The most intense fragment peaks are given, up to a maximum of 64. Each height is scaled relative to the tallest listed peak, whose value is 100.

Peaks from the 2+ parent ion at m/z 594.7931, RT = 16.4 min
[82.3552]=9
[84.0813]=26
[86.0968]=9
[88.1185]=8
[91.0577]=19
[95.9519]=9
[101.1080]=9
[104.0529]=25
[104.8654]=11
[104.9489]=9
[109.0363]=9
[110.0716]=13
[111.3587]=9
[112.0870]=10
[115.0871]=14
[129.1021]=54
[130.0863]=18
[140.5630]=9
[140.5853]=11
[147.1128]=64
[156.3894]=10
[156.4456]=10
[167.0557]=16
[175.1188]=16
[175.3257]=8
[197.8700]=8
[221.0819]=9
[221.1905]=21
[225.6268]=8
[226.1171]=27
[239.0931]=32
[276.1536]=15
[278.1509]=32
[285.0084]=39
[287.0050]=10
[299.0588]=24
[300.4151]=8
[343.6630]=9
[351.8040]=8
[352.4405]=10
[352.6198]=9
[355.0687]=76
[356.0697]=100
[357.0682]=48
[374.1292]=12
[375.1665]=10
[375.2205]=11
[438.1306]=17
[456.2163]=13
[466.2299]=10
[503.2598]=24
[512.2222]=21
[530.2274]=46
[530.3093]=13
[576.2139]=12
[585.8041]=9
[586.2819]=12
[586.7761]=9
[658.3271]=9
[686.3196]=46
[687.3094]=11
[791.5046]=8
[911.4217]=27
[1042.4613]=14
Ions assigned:
| m/z | ion |
|---|---|
| 147.1128 | y1 +K |
| 278.1509 | y2 +M |
| 503.2598 | y4 +PQ |
| 686.3196 | b7 |
| 343.6630 | b7++ |
| 911.4217 | b9 +PQ |
| 456.2163 | b9++ |
| 1042.4613 | b10 +M |
| 129.1021 | y1-H2O |
| 130.0863 | y1-NH3 |
| 586.2819 | precursor-NH3++ |
| 84.0813 | Imm-K-NH3 |
| 101.1080 | Imm-K |
| 104.0529 | Imm-M |
| 112.0870 | Imm-R-NH3 |
Likeliest peptide: GGTRGQEPQMK, probability 90%
Mods: none; Formula: C47H81N17O17S; Calculated mass: 1187.5717 Da; Mass error: -0.0 ppm; Intensity explained: 31%; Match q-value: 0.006; Taxon: Homo sapiens; Precursor neutral mass: 1187.572 Da

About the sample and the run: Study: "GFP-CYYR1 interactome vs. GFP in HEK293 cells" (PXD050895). Organism(s): Homo sapiens. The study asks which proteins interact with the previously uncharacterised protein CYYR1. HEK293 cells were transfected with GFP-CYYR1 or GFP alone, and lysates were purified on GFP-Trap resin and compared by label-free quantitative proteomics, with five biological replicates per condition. Sample conditions: strain: HEK293; material: cell lysate; extract: GFP-Trap affinity pull-down. Proteins were subjected to digestion with trypsin. Instrument and fragmentation method: Q Exactive HF-X, HCD.